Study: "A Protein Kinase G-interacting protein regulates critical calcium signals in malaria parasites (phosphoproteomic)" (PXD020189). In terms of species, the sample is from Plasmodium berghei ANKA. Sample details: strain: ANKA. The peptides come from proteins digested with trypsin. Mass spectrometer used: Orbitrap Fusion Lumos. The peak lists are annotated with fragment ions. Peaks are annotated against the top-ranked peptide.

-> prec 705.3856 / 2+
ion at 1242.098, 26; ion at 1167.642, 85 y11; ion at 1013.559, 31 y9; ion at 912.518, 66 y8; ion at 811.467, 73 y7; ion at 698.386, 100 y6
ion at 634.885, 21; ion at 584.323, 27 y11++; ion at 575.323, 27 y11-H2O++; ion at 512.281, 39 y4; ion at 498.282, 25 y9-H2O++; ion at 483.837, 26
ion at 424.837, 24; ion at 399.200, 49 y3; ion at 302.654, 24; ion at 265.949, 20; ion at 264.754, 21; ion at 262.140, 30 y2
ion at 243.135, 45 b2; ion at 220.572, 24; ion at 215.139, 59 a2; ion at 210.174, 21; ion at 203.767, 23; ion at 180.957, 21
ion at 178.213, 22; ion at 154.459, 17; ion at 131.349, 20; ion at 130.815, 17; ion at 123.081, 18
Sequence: LEGPTTLSVLHDK - very strong, 99%
PTMs: none
Chemical formula: C62H104N16O21
Error: +0.3 ppm
Share of listed intensity explained: 66%
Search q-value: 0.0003
Taxon: Plasmodium berghei
Residues whose order the peaks leave open: L1-E2, G3-P4, S8-V9, D12-K13